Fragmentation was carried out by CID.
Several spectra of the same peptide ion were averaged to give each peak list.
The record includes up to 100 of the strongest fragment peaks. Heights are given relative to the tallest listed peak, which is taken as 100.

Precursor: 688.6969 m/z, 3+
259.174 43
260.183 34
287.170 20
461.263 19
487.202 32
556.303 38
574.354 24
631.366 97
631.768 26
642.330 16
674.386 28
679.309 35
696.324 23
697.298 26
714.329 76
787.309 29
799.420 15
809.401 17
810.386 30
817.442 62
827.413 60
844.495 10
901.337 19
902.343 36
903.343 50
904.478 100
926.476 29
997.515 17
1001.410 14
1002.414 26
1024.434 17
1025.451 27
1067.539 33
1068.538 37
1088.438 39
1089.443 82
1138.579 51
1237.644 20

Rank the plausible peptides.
{"NATEAINLVAYSWGLSNLK": "very high, 99%"}

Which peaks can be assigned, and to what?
{"461.263": "y4", "487.202": "b5", "574.354": "y5", "631.366": "y6", "696.324": "b7-H2O", "697.298": "b7-NH3", "714.329": "b7", "799.420": "y7-H2O", "809.401": "b8-H2O", "810.386": "b8-NH3", "817.442": "y7", "827.413": "b8", "904.478": "y8", "926.476": "b9", "997.515": "b10", "1067.539": "y9", "1068.538": "y9 13C", "1138.579": "y10", "1237.644": "y11"}